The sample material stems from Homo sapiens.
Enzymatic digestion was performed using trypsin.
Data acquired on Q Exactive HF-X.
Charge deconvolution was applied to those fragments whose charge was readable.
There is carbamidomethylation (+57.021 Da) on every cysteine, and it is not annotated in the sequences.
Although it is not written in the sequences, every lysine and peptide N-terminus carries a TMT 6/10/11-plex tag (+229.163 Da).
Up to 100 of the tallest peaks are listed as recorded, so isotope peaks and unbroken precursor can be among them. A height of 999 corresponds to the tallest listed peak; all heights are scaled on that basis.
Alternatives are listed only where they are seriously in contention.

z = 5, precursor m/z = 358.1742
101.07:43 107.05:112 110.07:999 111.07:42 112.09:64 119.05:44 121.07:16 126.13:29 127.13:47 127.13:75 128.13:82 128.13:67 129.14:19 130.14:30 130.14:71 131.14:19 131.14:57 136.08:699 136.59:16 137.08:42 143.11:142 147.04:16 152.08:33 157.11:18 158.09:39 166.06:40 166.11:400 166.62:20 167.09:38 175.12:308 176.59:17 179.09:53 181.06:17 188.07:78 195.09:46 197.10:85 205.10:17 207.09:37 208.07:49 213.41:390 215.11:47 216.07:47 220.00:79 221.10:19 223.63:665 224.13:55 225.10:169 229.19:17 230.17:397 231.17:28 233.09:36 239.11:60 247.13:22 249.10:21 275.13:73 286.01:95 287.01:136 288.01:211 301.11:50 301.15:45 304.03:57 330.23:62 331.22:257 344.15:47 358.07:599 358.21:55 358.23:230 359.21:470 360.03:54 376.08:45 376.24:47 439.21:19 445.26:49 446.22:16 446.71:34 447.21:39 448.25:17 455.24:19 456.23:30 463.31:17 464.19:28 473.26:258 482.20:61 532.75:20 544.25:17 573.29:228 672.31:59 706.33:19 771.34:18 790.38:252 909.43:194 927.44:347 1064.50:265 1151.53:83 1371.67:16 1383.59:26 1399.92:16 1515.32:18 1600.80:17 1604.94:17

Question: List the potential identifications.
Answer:
* ENYSHHTQDDRR 99%

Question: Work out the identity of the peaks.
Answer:
  175.12 y1
  331.22 y2
  166.11 y2 2+
  223.63 y3 2+
  790.38 y6
  927.44 y7
  1064.50 y8
  532.75 y8 2+
  1151.53 y9
  473.26 b2
  157.11 y1-H2O
  158.09 y1-NH3
  215.11 y3-NH3 2+
  544.25 y4-NH3
  672.31 y5-NH3
  909.43 y7-H2O
  455.24 b2-H2O
  456.23 b2-NH3
  706.33 b4-NH3
  445.26 a2
  197.10 int(SH-CO)
  207.09 int(SH-H2O)
  221.10 int(HT-H2O)
  225.10 int(SH)
  239.11 int(HT)
  247.13 int(HH-CO)
  275.13 int(HH)
  482.20 int(HTQD)
  101.07 imm Q
  110.07 imm H
  112.09 imm R-NH3
  136.08 imm Y
  230.17 intact tag
  126.13 reporter
  127.13 reporter
  127.13 reporter
  128.13 reporter
  128.13 reporter
  129.14 reporter
  130.14 reporter
  130.14 reporter
  131.14 reporter
  131.14 reporter
  111.07 imm H isotope
  137.08 imm Y isotope
  166.62 y2 2+ isotope
  224.13 y3 2+ isotope
  231.17 intact tag isotope